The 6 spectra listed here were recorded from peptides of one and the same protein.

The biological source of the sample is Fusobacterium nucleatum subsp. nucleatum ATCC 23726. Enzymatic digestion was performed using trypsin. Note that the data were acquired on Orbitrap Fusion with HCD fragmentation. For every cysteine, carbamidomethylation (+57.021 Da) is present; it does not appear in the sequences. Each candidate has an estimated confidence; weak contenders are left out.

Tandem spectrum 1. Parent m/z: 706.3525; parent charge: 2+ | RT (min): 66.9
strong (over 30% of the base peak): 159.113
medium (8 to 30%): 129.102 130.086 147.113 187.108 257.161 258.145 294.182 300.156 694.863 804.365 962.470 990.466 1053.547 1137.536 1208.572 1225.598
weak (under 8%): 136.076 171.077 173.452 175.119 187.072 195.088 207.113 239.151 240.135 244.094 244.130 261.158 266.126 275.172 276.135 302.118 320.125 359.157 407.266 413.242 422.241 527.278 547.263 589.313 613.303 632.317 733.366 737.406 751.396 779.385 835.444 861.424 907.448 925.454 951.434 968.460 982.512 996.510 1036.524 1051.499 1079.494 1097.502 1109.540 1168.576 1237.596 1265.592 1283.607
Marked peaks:
ion	m/z
y1 +K	147.11
y2 +Q	275.17
y3 +F	422.24
y6 +RQE	835.44
y7 +F	982.51
y8 +A	1053.55
y8++	527.28
y9 +D	1168.58
y10 +G	1225.60
y10++	613.30
b2 +SV	187.11
b3 +G	244.13
b4 +D	359.16
b7 +AFR	733.37
b8 +Q	861.42
b9 +E	990.47
b10 +F	1137.54
b11 +Q	1265.59
y1-H2O	129.10
y1-NH3	130.09
y2-H2O	257.16
y2-NH3	258.15
y8-NH3	1036.52
y10-NH3	1208.57
a2	159.11
a9	962.47
a10	1109.54
a11	1237.60
DA internal	187.07
GDA internal	244.09
FQ internal	276.14
Suggested sequence: SVGDAFRQEFQK
Certainty: 99%

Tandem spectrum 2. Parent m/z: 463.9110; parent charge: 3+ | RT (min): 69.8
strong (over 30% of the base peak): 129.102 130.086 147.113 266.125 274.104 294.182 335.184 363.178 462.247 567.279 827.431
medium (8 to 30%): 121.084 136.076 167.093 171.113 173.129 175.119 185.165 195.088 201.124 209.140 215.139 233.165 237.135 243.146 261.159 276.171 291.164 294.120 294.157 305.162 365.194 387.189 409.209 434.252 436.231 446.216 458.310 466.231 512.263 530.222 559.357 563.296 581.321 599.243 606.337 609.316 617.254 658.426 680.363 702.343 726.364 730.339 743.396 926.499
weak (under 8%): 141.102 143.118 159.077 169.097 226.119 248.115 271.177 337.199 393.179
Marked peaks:
ion	m/z
y1 +K	147.11
y2 +F	294.18
y3 +D	409.21
y4 +G	466.23
y5 +T	567.28
y6 +L	680.36
y7 +F	827.43
y8 +V	926.50
b6	563.30
y1-H2O	129.10
y1-NH3	130.09
y2-H2O	276.17
b5-H2O	446.22
a2	171.11
PAG internal	226.12
AGH internal	266.13
TGD internal	274.10
GHV internal	294.16
PAGH internal	363.18
AGHV internal	365.19
LTGD internal	387.19
PAGHV internal	462.25
PAGHVF internal	609.32
Suggested sequence: TPAGHVFLTGDFK
Certainty: 99%
Further peaks fit a co-eluting peptide: EREDSIVTGIIR/3 at m/z 463.26, with y1 175.12, y4 458.31, b4 530.22, y5 559.36, b5 617.25, y6 658.43, b6 730.34

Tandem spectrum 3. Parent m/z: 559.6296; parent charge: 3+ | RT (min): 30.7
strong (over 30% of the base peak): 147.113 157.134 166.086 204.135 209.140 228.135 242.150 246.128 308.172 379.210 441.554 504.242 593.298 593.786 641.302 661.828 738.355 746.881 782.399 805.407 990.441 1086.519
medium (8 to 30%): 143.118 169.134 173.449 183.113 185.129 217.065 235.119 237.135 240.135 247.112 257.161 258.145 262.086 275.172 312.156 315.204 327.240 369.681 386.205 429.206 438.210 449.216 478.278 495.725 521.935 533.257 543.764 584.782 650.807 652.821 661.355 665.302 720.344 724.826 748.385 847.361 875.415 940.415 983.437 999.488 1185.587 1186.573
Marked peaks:
ion	m/z
y1 +K	147.11
y2 +Q	275.17
y4 +EE	533.26
y5 +K	661.36
y6 +S	748.39
y7 +G	805.41
y9 +GH	999.49
y10 +S	1086.52
y10++	543.76
y11 +V	1185.59
y11++	593.30
y12++ +H	661.83
y14++ +GI	746.88
y15++ +A	782.40
y15+++	521.94
b2 +IA	185.13
b3 +G	242.15
y2-H2O	257.16
y2-NH3	258.15
y3-H2O	386.21
y11-NH3++	584.78
y12-H2O++	652.82
a2	157.13
HV-CO internal	209.14
HV internal	237.14
GIH internal	308.17
AGIH internal	379.21
Suggested sequence: IAGIHVSGHGSKEEQK
Certainty: 99%
Further peaks fit a co-eluting peptide: GAVM(+15.99)NPVDHPHGGGEGK/3 at m/z 558.93, with y2 204.14, b3 228.14, y6 504.24, y7 641.30, y8 738.36, y9 875.42, y10 990.44

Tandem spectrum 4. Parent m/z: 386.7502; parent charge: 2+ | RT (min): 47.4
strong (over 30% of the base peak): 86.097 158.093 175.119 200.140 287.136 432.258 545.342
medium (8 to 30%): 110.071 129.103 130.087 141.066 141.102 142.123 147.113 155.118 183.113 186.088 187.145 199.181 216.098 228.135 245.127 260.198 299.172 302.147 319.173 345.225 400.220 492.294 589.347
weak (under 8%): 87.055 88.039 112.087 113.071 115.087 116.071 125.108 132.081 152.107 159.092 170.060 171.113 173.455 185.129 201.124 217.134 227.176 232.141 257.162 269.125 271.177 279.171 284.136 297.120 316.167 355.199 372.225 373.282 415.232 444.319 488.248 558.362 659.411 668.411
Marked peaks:
ion	m/z
y1 +K	147.11
y2 +I	260.20
y3 +L	373.28
y4 +A	444.32
y5 +N	558.36
y6 +T	659.41
b4	400.22
y1-H2O	129.10
y1-NH3	130.09
a2	187.15
a4	372.23
TNA-H2O internal	269.13
TNA internal	287.14
NAL internal	299.17
Imm-L/I	86.10
Imm-N	87.06
Suggested sequence: LTNALIK
Certainty: 98%

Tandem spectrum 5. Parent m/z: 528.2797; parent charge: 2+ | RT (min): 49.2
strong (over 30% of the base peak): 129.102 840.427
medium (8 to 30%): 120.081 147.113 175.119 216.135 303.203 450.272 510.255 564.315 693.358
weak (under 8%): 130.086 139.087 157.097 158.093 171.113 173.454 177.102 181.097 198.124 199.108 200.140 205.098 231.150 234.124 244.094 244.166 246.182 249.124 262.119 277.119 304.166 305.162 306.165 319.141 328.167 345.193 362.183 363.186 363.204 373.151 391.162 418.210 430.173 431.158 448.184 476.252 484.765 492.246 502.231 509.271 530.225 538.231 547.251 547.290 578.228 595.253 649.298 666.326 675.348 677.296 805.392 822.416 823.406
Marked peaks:
ion	m/z
y1 +K	147.11
y2 +V	246.18
y3 +G	303.20
y4 +F	450.27
y5 +N	564.32
y6 +E	693.36
y7 +F	840.43
y8++ +K	484.77
b2 +SK	216.14
b3 +F	363.20
b4 +E	492.25
y1-H2O	129.10
y1-NH3	130.09
y5-NH3	547.29
y6-H2O	675.35
y7-H2O	822.42
y7-NH3	823.41
y8-NH3++	476.25
b2-H2O	198.12
b2-NH3	199.11
b3-H2O	345.19
GV internal	157.10
FG-CO internal	177.10
FG internal	205.10
NF-CO internal	234.12
EN internal	244.09
FE-CO internal	249.12
NF internal	262.12
FE internal	277.12
FGV internal	304.17
NFG internal	319.14
FEN-H2O internal	373.15
FEN internal	391.16
NFGV internal	418.21
ENFG internal	448.18
FENF internal	538.23
Imm-F	120.08
Suggested sequence: SKFENFGVK
Certainty: 99%

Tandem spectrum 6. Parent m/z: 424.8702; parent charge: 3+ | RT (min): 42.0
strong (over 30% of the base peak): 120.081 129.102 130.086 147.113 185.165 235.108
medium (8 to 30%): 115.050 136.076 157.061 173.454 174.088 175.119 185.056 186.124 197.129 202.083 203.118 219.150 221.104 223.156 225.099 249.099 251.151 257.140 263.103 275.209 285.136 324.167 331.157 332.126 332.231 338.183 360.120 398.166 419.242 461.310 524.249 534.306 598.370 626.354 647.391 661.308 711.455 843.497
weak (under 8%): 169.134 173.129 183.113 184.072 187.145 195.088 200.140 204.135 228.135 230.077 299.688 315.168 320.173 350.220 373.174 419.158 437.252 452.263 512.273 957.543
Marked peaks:
ion	m/z
y1 +R	175.12
y2 +Y	338.18
y4 +GE	524.25
y5 +H	661.31
y5++	331.16
b2 +HF	285.14
y2-H2O	320.17
b3-H2O	398.17
a2	257.14
Imm-F	120.08
Imm-Y	136.08
Suggested sequence: HFMPVHGEYR
Certainty: 99%

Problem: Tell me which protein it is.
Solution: Ribonuclease J (rnj, D5RD58).

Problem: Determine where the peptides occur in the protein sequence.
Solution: LTNALIK (149-155), SKFENFGVK (156-164), TPAGHVFLTGDFK (206-218), SVGDAFRQEFQK (263-274), IAGIHVSGHGSKEEQK (413-428), HFMPVHGEYR (438-447).

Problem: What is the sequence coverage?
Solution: 11% coverage, from 67 of 608 residues.